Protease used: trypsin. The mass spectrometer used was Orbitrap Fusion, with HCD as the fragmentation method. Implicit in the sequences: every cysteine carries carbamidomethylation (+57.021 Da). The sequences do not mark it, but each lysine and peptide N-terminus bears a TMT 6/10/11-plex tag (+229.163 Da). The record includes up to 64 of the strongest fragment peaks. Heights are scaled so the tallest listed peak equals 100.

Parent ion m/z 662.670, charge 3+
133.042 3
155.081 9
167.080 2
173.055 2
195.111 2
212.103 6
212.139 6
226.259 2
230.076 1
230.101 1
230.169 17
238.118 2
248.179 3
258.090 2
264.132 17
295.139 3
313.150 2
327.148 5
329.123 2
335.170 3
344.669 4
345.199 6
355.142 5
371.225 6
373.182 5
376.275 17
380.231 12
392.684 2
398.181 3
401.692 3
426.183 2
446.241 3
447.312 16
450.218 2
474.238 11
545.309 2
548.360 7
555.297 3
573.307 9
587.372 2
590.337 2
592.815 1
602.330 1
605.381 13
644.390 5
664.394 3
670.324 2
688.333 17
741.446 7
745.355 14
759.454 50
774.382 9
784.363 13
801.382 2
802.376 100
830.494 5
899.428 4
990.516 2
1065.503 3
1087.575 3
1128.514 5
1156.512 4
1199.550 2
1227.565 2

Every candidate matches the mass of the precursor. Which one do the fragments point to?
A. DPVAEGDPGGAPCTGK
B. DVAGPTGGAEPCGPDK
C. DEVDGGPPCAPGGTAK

C fits best.

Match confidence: almost certain, 99%
Fragment annotation:
133.042  imm(C(cam))
155.081  GP internal
173.055  DG internal
195.111  PP internal
212.103  GGP internal
230.076  DGG internal
230.169  cleaved tag
258.090  PC internal
313.150  PGGT internal
345.199  b(1)
355.142  PPC internal
371.225  y(6)-H2O²⁺
376.275  y(1)
380.231  y(6)²⁺
426.183  PPCA internal
446.241  a(2)
447.312  y(2)
474.238  b(2)
545.309  a(3)
548.360  y(3)
555.297  b(3)-H2O
573.307  b(3)
587.372  y(4)-H2O
592.815  y(10)²⁺
605.381  y(4)
644.390  y(5)-H2O
670.324  b(4)-H2O
688.333  b(4)
741.446  y(6)-H2O
745.355  b(5)
759.454  y(6)
774.382  a(6)
784.363  b(6)-H2O
802.376  b(6)
830.494  y(7)
899.428  b(7)
990.516  y(8)
1087.575  y(9)
1128.514  a(9)
1156.512  b(9)